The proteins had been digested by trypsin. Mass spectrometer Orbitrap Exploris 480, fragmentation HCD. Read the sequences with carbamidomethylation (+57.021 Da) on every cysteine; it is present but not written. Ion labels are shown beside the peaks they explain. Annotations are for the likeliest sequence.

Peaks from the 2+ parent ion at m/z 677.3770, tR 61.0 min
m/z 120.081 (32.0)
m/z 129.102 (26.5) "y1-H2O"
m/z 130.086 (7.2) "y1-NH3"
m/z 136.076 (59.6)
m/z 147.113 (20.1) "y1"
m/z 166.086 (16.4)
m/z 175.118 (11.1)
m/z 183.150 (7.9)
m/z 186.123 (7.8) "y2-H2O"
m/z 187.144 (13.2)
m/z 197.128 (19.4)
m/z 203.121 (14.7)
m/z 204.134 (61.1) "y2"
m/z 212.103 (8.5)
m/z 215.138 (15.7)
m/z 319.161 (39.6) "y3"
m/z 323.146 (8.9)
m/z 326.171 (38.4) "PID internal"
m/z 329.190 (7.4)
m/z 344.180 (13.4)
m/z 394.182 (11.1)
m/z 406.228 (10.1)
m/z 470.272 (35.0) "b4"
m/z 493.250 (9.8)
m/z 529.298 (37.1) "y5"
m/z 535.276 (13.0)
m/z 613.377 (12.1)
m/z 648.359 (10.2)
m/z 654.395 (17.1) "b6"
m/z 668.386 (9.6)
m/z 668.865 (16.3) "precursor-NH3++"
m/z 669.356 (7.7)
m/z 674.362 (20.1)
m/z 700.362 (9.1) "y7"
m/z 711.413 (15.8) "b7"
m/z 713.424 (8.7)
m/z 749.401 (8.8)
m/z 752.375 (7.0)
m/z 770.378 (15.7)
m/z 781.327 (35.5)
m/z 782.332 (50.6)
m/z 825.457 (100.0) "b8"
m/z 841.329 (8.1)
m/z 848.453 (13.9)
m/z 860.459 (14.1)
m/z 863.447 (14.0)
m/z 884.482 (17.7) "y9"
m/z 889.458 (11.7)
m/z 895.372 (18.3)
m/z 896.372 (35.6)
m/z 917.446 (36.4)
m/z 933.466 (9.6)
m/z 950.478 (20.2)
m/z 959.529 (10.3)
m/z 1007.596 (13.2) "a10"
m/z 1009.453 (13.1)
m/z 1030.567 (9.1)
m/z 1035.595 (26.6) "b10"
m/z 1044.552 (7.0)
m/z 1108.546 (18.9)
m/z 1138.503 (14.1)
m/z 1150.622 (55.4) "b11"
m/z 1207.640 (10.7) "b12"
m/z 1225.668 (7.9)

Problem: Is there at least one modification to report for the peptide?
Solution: No modification to report.

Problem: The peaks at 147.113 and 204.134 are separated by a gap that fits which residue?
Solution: The spacing comes out at 57.021. That corresponds to glycine (G), residue mass 57.021.

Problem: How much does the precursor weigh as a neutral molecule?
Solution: Subtract 1.00728 from the m/z and multiply the result by 2: 1352.739 Da.

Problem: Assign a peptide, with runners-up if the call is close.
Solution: RVVDALGNPIDGK
Est. probability: 99%

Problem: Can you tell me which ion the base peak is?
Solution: For m/z 825.457, the assignment is b8: the first 8 residues (RVVDALGN), charge 1+.

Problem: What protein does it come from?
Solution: ATP synthase subunit alpha (atpA, Q1MAZ0, Rhizobium johnstonii), residues 106 to 118 (other genes whose proteins hold it: 1).

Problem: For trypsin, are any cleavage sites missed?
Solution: 1 altogether: after R1.